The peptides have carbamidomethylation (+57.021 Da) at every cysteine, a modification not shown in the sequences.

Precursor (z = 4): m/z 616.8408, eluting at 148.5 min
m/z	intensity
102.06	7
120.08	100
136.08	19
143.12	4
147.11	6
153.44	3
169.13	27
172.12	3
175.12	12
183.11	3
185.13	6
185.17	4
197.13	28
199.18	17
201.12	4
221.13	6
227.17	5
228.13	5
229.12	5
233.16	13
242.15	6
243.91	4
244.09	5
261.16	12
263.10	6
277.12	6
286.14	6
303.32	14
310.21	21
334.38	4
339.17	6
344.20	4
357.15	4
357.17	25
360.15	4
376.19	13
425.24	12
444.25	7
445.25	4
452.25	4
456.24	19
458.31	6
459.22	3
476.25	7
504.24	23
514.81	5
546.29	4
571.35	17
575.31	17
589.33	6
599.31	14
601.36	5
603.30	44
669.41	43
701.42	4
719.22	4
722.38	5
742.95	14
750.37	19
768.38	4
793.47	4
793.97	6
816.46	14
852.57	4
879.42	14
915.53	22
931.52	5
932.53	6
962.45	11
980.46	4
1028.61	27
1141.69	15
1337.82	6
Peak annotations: 175.12 = y_1; 458.31 = y_4; 701.42 = y_6; 816.46 = y_7; 915.53 = y_8; 1028.61 = y_9; 514.81 = y_9^2+; 1141.69 = y_10; 571.35 = y_10^2+; 1337.82 = y_12; 669.41 = y_12^2+; 742.95 = y_13^2+; 793.47 = y_14^2+; 931.52 = y_16^2+; 456.24 = b_4; 603.30 = b_5; 750.37 = b_6; 879.42 = b_7; 980.46 = b_8; 962.45 = b_8-H2O; 575.31 = a_5; 722.38 = a_6; 169.13 = internal PV-CO; 197.13 = internal PV; 199.18 = internal IL-CO; 227.17 = internal IL; 277.12 = internal FE; 286.14 = internal DGI; 310.21 = internal PVI; 344.20 = internal FPV; 445.25 = internal TFPV; 102.06 = Imm-E; 120.08 = Imm-F; 793.97 = y_14^2+ M+1
First choice: RMPAFFETFPVILVDKDGIIR
Reliability: 99%
Molecular formula: C116H182N28O29S
Precursor error: -0.3 ppm
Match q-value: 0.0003
Residues the ladder does not order: R1-A4, P10-V11, K16-D17, G18-I20

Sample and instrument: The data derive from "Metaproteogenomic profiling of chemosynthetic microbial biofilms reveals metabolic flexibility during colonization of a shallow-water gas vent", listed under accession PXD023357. The sample: organism: microbial mat metagenome (Epsilon- and Gammaproteobacteria); material: filamentous microbial biofilm; setting: shallow-water marine gas vent, about 3 m depth; extract: total protein, Laemmli buffer and urea, in-gel trypsin digest; method: label-free nanoLC-MS/MS, C18, Q Exactive HF, data-dependent acquisition. Cleaved with trypsin.